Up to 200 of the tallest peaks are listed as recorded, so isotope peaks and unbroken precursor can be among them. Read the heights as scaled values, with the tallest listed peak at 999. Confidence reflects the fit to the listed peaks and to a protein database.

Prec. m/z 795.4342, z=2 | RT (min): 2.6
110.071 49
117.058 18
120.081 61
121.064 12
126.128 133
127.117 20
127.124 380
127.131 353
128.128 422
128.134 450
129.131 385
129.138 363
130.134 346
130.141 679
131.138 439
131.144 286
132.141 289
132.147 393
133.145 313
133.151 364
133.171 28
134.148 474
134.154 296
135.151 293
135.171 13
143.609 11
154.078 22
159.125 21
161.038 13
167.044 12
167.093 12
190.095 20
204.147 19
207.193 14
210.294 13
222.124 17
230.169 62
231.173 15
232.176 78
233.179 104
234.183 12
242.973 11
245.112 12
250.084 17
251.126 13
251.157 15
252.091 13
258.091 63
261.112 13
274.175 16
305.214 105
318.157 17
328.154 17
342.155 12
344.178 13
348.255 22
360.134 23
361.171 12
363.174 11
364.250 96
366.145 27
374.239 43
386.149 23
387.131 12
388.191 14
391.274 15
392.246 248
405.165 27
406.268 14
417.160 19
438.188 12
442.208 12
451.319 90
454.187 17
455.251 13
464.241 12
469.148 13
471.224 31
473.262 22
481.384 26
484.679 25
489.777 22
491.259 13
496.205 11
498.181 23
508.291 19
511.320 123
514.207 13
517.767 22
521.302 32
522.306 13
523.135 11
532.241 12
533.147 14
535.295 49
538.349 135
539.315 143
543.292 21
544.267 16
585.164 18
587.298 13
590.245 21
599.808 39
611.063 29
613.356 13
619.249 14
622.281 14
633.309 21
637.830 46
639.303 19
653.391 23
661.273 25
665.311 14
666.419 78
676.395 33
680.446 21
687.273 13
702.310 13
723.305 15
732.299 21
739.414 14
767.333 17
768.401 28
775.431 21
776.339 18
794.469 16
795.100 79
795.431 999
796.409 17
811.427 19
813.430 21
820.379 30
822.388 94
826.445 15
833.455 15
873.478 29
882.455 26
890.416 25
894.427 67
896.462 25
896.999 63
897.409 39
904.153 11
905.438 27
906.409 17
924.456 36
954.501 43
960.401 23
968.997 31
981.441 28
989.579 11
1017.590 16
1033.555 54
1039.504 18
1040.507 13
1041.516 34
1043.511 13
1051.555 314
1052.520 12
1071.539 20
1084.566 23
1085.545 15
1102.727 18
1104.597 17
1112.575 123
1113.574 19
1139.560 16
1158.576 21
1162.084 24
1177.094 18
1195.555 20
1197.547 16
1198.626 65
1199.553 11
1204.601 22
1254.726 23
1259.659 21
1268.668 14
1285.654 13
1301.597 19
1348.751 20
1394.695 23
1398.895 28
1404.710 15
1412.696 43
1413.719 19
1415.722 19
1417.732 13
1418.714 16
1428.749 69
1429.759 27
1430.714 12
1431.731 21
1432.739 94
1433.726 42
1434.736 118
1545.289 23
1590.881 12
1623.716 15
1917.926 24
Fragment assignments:
451.319 y1 +K[TMTpro]
538.349 y2 +S
666.419 y3 +Q
954.501 y5 +C[Carbamidomethyl]Q
1051.555 y6 +P
1198.626 y7 +F
599.808 y7^2
392.246 b1 +[TMTpro]-S
539.315 b2 +F
924.456 b5 +PC[Carbamidomethyl]Q
1052.520 b6 +Q
1139.560 b7 +S
1033.555 y6-18
517.767 y6-17^2
521.302 b2-18
364.250 a1
511.320 a2
896.462 a5
795.431 prec^2
386.149 internal PC[Carbamidomethyl]Q
514.207 internal PC[Carbamidomethyl]QQ
120.081 immonium F
305.214 intact tag
126.128 tag reporter
127.124 tag reporter
127.131 tag reporter
128.128 tag reporter
128.134 tag reporter
129.131 tag reporter
129.138 tag reporter
130.134 tag reporter
130.141 tag reporter
131.138 tag reporter
131.144 tag reporter
132.141 tag reporter
132.147 tag reporter
133.145 tag reporter
133.151 tag reporter
134.148 tag reporter
134.154 tag reporter
135.151 tag reporter
522.306 b2-18 iso1
Proposed peptides:
  [TMTpro]-SFPC[Carbamidomethyl]QQSK[TMTpro]	98%
Elemental formula: C57[13C]14H114N14[15N]4O20S
Explained intensity: 71%
Cleavages seen: 6 of 7
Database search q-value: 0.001
Organism: Homo sapiens
Measured neutral mass: 1588.854 Da
Termini: one end was not made by the enzyme
Residues whose order the peaks leave open: C4-Q5

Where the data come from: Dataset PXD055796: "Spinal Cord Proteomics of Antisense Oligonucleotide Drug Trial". The sample analysed here came from Homo sapiens. Protease for the digest: trypsin. The spectra come from Orbitrap Astral, and fragmentation was by HCD.